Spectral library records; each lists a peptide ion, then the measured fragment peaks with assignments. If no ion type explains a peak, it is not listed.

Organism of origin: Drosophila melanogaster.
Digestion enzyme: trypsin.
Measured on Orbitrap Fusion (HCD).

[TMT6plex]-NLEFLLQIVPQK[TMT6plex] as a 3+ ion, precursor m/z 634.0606
[
601.386 ... 100 y3,
376.275 ... 75 y1,
120.081 ... 64 imm F,
846.492 ... 55 b5,
586.337 ... 50 b3,
733.407 ... 49 b4,
230.169 ... 40 tag ion,
504.337 ... 40 y2,
959.580 ... 38 b6
]
Chance of being right: 99%

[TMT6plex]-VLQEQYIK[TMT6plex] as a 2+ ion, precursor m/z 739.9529
[
230.170 ... 100 tag ion,
376.275 ... 45 y1,
329.238 ... 35 b1,
301.243 ... 25 a1,
827.481 ... 23 b5,
1150.666 ... 21 y7,
442.322 ... 20 b2,
990.541 ... 17 b6,
489.359 ... 17 y2,
699.423 ... 16 b4,
652.422 ... 15 y3,
909.524 ... 13 y5,
570.381 ... 12 b3,
780.481 ... 12 y4,
1037.581 ... 10 y6,
1103.630 ... 10 b7,
671.428 ... 9 a4,
962.549 ... 8 a6,
414.327 ... 7 a2,
731.439 ... 6 prec-17(2+),
542.386 ... 6 a3,
242.149 ... 5 internal LQ,
258.108 ... 5 internal QE,
763.452 ... 4 y4-17,
136.076 ... 4 imm Y
]
Chance of being right: 99%

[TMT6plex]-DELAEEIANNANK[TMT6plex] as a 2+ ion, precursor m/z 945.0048
[
345.197 ... 100 b1,
230.170 ... 97 tag ion,
916.446 ... 38 b6,
474.239 ... 27 b2,
860.479 ... 24 y6,
376.275 ... 22 y1,
1029.529 ... 22 b7,
787.402 ... 22 b5,
1544.809 ... 21 y12,
936.491 ... 20 prec-17(2+),
490.318 ... 18 y2,
789.440 ... 17 y5,
658.361 ... 17 b4,
675.398 ... 15 y4,
587.324 ... 14 b3,
561.355 ... 14 y3,
973.563 ... 12 y7,
1100.566 ... 10 b8,
1231.643 ... 9 y9,
559.328 ... 9 a3,
1328.649 ... 9 b10,
1214.610 ... 9 b9,
1302.682 ... 8 y10,
1102.601 ... 7 y8,
888.450 ... 7 a6,
1527.783 ... 7 y12-17,
630.366 ... 7 a4,
759.409 ... 5 a5,
1399.683 ... 5 b11,
1001.531 ... 4 a7,
772.414 ... 4 y5-17,
1415.763 ... 4 y11,
935.998 ... 4 prec-18(2+),
843.451 ... 4 y6-17,
956.532 ... 3 y7-17,
473.293 ... 3 y2-17,
443.213 ... 3 internal ELAE,
1300.653 ... 3 a10,
259.092 ... 3 internal EE,
300.130 ... 3 internal ANN
]
Chance of being right: 99%

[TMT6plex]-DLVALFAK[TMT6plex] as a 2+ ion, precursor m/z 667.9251
[
345.196 ... 100 b1,
628.386 ... 89 b4,
458.280 ... 78 b2,
230.170 ... 76 tag ion,
557.349 ... 71 b3,
778.501 ... 61 y5,
741.470 ... 59 b5,
594.381 ... 56 y3,
376.275 ... 43 y1,
447.312 ... 43 y2,
707.464 ... 33 y4,
430.286 ... 31 a2,
888.537 ... 26 b6,
529.354 ... 22 a3,
877.568 ... 19 y6,
120.081 ... 13 imm F,
990.653 ... 12 y7,
959.575 ... 10 b7,
860.546 ... 7 y6-17,
713.475 ... 7 a5,
284.196 ... 6 internal LVA,
658.917 ... 6 prec-18(2+),
600.392 ... 5 a4,
332.197 ... 4 internal ALF
]
Chance of being right: 99%